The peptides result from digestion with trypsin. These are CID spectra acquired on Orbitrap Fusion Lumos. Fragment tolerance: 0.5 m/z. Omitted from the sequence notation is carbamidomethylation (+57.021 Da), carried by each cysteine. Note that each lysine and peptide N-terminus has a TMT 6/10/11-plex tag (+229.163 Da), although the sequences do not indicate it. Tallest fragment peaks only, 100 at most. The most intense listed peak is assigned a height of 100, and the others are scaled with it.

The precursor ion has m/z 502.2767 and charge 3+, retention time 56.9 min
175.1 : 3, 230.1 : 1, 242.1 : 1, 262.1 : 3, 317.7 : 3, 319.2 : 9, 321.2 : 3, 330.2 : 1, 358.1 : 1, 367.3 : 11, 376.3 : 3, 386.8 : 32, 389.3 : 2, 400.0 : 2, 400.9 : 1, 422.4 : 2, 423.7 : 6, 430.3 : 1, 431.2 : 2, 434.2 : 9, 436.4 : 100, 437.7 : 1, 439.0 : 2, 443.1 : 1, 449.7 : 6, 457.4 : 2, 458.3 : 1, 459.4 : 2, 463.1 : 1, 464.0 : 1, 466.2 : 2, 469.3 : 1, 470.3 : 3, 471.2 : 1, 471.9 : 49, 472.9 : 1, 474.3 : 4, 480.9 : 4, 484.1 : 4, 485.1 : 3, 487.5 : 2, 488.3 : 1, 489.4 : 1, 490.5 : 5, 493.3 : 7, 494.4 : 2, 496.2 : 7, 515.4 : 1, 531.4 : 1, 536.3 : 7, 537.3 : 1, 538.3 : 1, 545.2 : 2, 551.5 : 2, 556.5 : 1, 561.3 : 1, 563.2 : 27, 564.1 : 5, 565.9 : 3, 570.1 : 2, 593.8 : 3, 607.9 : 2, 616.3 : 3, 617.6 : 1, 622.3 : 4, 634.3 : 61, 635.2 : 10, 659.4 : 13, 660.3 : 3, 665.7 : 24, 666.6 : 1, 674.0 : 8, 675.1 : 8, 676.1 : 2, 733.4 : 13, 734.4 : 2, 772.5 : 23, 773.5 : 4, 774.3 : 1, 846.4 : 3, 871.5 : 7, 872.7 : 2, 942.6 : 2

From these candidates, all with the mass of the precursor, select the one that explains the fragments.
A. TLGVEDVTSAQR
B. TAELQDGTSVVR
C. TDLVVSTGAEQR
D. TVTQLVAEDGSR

Selected: D, TVTQLVAEDGSR.

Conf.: 0.99
Peak identities: y1 at 175.1, y2 at 262.1, y6 2+ at 317.7, y3 at 319.2, y7 2+ at 367.3, b5 2+ at 386.8, y8 2+ at 423.7, y4 at 434.2, b6 2+ at 436.4, b7 2+ at 471.9, b8 2+ at 536.3, y5-H2O at 545.2, y5 at 563.2, y5 isotope at 564.1, b9 2+ at 593.8, b10 2+ at 622.3, y6 at 634.3, y6 isotope at 635.2, b4 at 659.4, b4 isotope at 660.3, b11 2+ at 665.7, y7 at 733.4, y7 isotope at 734.4, b5 at 772.5, b5 isotope at 773.5, y8 at 846.4, b6 at 871.5, b6 isotope at 872.7